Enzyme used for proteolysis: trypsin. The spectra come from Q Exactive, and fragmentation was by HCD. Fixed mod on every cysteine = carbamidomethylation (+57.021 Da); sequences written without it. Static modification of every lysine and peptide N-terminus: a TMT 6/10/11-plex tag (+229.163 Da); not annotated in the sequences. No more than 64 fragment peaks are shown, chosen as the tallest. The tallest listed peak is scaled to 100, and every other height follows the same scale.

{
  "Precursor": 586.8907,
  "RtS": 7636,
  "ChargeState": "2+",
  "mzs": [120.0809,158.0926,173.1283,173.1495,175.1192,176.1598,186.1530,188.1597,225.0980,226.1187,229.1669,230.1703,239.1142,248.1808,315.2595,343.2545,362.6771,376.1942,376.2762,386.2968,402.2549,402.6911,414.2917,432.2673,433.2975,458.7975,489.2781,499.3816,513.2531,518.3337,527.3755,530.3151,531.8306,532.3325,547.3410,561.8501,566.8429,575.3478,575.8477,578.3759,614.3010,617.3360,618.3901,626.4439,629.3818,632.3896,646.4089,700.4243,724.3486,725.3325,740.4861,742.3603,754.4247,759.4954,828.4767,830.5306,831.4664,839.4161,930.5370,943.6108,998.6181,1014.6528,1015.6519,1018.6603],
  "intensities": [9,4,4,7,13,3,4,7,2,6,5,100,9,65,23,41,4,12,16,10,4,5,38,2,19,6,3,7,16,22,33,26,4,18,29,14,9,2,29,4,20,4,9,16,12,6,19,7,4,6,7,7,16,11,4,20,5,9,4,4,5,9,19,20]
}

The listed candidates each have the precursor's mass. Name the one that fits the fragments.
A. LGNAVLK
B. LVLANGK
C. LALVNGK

Answer: C, LALVNGK. Totals of matched b and y ions: 3 for A, 7 for B and 11 for C.

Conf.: 0.99
Annotated peaks: {"cleaved tag": 230.1703, "a1": 315.2595, "b1": 343.2545, "y1": 376.2762, "a2": 386.2968, "b2": 414.2917, "y2": 433.2975, "a3": 499.3816, "b3": 527.3755, "y3-NH3": 530.3151, "y3": 547.3410, "p-NH3²⁺": 578.3759, "b4": 626.4439, "y4-NH3": 629.3818, "y4": 646.4089, "b5": 740.4861, "y5": 759.4954, "y6": 830.5306}